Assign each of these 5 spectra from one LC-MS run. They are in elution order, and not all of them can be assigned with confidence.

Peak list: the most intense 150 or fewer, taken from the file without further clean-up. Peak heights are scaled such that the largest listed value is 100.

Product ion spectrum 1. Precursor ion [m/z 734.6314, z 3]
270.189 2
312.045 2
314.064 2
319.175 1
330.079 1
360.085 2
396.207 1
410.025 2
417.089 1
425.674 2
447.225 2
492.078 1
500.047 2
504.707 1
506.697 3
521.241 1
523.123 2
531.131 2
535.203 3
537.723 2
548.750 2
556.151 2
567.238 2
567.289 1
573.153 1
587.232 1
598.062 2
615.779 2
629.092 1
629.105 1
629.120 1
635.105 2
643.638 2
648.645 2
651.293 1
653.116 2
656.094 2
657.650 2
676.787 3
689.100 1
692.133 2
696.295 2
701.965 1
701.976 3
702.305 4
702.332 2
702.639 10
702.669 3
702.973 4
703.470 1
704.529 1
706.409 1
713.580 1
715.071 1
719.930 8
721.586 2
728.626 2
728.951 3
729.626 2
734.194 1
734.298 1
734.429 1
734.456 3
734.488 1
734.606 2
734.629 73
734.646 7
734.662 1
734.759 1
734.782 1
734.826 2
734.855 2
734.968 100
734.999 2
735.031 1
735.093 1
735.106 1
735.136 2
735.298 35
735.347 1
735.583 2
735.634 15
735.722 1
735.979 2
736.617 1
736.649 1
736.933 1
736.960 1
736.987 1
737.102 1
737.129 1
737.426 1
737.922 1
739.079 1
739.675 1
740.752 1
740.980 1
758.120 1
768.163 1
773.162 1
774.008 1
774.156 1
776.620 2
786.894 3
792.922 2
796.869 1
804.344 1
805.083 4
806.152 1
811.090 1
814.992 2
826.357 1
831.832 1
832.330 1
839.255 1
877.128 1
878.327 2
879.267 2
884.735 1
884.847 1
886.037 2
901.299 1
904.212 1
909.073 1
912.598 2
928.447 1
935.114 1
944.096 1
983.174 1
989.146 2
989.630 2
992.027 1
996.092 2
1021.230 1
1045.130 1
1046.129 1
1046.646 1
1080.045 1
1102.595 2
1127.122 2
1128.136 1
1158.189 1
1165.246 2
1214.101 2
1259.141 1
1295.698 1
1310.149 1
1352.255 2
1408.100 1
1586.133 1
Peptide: LRS(ph)PSNDSAHRS(ph)GDDQSGR
How sure: 60%
Lower-ranked matches: LRSPS(ph)NDSAHRS(ph)GDDQSGR, 15%; LRS(ph)PS(ph)NDSAHRSGDDQSGR, 5%; other, 20%
Explained peaks under the best match:
319.175,y3+
447.225,y4+
901.299,y8+
270.189,b2+
425.674,b7++
504.707,b9++
651.293,b11++
878.327,b15++
548.750,y10-H3PO4++
832.330,b7-H2O+
701.965,parent-H3PO4+++
728.626,parent-H2O+++
728.951,parent-NH3+++
734.629,parent+++

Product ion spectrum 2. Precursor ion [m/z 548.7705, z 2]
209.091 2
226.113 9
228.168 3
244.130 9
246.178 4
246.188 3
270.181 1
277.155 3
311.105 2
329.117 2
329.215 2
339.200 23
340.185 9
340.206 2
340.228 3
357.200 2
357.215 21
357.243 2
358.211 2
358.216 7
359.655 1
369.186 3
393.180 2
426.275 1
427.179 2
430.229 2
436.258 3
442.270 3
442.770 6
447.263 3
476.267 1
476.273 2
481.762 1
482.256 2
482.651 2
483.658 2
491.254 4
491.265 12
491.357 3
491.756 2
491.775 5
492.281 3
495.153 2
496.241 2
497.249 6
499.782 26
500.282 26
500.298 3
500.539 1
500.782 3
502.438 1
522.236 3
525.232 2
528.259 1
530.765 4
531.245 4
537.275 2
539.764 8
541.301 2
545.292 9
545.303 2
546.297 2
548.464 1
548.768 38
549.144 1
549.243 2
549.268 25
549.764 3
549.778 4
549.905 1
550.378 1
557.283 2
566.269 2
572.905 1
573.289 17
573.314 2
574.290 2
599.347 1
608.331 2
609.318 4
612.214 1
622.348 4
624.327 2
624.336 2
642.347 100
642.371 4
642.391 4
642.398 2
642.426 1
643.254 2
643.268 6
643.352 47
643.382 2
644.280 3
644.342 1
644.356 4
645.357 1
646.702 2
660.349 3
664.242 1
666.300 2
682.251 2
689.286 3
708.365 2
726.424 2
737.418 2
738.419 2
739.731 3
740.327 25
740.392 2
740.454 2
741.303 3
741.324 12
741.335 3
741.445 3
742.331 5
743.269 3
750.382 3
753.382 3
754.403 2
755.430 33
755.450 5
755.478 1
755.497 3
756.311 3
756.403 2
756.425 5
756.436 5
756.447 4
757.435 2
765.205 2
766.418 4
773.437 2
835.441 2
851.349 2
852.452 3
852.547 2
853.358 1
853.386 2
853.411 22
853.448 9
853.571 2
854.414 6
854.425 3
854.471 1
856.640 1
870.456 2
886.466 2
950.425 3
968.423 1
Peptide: DKLPS(ph)TEVK
How sure: 70%
Lower-ranked matches: DKLPST(ph)EVK, 25%
Explained peaks under the best match:
246.178,y2+
476.273,y4+
643.268,y5+
740.327,y6+
853.411,y7+
491.254,y8++
244.130,b2+
357.215,b3+
851.349,b7+
950.425,b8+
545.292,y5-H3PO4+
642.347,y6-H3PO4+
755.430,y7-H3PO4+
442.270,y8-H3PO4++
482.256,y8-H2O++
339.200,b3-H2O+
340.185,b3-NH3+
436.258,b4-H2O+
624.336,b6-H3PO4+
753.382,b7-H3PO4+
852.452,b8-H3PO4+
329.215,a3+
499.782,parent-H3PO4++
539.764,parent-H2O++
548.768,parent++
495.153,int(PS(ph)TE)
340.206,b3-H2O+ isotope
358.216,b3+ isotope
491.756,y8++ isotope
500.282,parent-H3PO4++ isotope
500.782,parent-H3PO4++ 2nd isotope
546.297,y5-H3PO4+ isotope
549.268,parent++ isotope
854.414,y7+ isotope

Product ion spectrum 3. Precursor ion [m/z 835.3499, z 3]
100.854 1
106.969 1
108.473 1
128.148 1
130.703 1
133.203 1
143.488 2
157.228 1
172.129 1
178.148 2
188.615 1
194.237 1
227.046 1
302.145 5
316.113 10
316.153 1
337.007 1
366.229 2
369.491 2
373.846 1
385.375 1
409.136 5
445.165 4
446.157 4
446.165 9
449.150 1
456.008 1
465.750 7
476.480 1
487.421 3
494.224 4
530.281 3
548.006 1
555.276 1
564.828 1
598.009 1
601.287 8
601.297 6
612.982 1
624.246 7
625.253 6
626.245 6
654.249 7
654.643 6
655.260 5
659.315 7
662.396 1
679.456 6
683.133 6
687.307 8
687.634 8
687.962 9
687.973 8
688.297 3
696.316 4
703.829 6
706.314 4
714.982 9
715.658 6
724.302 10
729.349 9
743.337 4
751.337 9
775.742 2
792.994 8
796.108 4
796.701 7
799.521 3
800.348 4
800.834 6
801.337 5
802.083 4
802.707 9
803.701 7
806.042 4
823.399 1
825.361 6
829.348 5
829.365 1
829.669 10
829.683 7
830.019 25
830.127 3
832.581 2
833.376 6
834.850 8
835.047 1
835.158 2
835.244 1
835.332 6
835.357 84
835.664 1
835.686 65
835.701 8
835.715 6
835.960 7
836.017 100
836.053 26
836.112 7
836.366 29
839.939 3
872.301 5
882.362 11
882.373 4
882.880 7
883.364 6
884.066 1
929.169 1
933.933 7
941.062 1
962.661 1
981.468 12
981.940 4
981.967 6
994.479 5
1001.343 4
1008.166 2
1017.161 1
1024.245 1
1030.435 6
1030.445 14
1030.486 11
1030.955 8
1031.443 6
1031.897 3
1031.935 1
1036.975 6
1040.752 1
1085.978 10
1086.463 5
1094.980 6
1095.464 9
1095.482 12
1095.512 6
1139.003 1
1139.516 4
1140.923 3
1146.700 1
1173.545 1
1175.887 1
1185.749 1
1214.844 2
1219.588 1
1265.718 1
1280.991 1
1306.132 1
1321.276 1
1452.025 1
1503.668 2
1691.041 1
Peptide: EGEEPTVYS(ph)DEEEPKDESARK
How sure: 50%
Lower-ranked matches: EGEEPTVY(ph)SDEEEPKDESARK, 35%
Explained peaks under the best match:
465.750,y8++
530.281,y9++
659.315,y11++
800.348,y13++
981.940,y16++
1030.445,y17++
1094.980,y18++
316.113,b3+
445.165,b4+
751.337,y13-H3PO4++
981.468,y17-H3PO4++
1085.978,y18-H2O++
1086.463,y18-NH3++
1139.003,y20-H3PO4++
724.302,b7-H2O+
802.707,parent-H3PO4+++
829.348,parent-H2O+++
829.669,parent-NH3+++
835.357,parent+++
829.683,parent-H2O+++ isotope
835.686,parent+++ isotope
981.967,y17-H3PO4++ isotope
1030.955,y17++ isotope
1095.482,y18++ isotope

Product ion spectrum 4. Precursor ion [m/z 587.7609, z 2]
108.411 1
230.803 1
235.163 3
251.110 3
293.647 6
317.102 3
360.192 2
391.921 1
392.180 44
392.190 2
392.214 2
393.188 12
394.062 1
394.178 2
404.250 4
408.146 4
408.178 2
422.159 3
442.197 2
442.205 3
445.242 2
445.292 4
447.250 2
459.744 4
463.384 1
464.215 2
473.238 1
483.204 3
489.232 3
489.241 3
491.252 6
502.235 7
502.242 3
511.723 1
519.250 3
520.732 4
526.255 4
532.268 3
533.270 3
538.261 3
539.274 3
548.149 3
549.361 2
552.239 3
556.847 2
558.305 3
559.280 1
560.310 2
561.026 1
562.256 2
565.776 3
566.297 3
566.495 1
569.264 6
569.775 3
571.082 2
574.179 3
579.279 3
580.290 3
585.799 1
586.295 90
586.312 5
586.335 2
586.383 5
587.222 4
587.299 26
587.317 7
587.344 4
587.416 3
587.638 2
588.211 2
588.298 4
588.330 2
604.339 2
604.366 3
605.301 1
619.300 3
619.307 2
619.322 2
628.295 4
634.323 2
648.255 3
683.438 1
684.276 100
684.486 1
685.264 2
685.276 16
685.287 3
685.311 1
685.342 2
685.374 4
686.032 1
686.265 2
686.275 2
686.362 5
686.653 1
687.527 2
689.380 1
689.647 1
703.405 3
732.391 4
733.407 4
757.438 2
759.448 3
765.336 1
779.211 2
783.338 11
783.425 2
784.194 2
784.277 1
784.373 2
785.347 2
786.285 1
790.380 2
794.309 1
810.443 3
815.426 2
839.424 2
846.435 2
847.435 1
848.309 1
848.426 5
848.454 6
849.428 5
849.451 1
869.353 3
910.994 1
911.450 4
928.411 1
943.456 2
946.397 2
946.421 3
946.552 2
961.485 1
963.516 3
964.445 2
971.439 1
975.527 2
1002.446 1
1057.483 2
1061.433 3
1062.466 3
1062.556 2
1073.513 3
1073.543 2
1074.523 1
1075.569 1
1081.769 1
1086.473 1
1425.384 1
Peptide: LDYVPSSAS(ph)R
How sure: 35%
Lower-ranked matches: LDYVPS(ph)SASR, 35%; LDYVPSS(ph)ASR, 25%
Explained peaks under the best match:
684.276,y6+
783.338,y7+
946.397,y8+
1061.433,y9+
392.180,b3+
491.252,b4+
489.241,y5-H3PO4+
293.647,y6-H3PO4++
685.374,y7-H3PO4+
765.336,y7-H2O+
848.426,y8-H3PO4+
928.411,y8-H2O+
473.238,b4-H2O+
360.192,int(YVP)
685.276,y6+ isotope
849.428,y8-H3PO4+ isotope

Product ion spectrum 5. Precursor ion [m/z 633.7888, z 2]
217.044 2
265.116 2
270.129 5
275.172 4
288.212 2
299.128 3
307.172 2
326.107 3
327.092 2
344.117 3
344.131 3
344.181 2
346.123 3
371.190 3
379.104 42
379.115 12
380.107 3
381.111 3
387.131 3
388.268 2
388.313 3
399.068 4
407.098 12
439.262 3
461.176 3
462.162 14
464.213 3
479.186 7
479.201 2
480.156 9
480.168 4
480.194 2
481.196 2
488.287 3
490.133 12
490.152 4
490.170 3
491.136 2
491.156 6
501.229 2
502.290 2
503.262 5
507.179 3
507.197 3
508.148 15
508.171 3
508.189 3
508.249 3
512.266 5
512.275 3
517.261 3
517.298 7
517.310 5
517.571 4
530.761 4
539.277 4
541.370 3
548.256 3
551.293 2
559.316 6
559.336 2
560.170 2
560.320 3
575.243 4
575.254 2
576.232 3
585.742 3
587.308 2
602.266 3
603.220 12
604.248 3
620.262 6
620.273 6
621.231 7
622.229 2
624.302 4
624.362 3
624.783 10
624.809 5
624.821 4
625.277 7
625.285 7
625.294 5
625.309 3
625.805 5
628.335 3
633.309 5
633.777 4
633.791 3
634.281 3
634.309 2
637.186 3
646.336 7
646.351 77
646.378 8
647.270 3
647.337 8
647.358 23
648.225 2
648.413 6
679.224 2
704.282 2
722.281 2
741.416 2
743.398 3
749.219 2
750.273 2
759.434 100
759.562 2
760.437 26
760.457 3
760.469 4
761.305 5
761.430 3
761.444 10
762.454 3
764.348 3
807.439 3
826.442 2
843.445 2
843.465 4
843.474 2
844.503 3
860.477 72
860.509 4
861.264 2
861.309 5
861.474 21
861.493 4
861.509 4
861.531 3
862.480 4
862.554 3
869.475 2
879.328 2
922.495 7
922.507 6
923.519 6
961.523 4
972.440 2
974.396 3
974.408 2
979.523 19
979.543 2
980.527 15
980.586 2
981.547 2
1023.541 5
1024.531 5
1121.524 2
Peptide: Y(ph)YTLEEIQK
How sure: 95%
Lower-ranked matches: YY(ph)TLEEIQK, 5%
Explained peaks under the best match:
275.172,y2+
517.298,y4+
646.336,y5+
759.434,y6+
860.477,y7+
1023.541,y8+
512.275,y8++
407.098,b2+
508.148,b3+
621.231,b4+
750.273,b5+
879.328,b6+
628.335,y5-H2O+
741.416,y6-H2O+
843.445,y7-NH3+
503.262,y8-H2O++
490.133,b3-H2O+
603.220,b4-H2O+
861.309,b6-H2O+
974.396,b7-H2O+
379.104,a2+
480.156,a3+
722.281,a5+
624.783,parent-H2O++
625.277,parent-NH3++
633.791,parent++
344.181,int(TLE)
371.190,int(EIQ)
380.107,a2+ isotope
491.136,b3-H2O+ isotope
622.229,b4+ isotope
760.437,y6+ isotope
Another precursor seems to contribute: DGNGYISAAELR, 2+, precursor 633.31. Ions: y4+ 488.287, b6+ 620.273, y6+ 646.351, y8+ 922.507, y9+ 979.523

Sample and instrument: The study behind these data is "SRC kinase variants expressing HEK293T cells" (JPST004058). The sample was prepared from Homo sapiens. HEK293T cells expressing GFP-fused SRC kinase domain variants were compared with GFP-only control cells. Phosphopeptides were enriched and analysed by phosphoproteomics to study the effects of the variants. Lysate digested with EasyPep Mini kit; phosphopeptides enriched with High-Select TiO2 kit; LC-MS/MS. Peptides were produced with trypsin as the protease.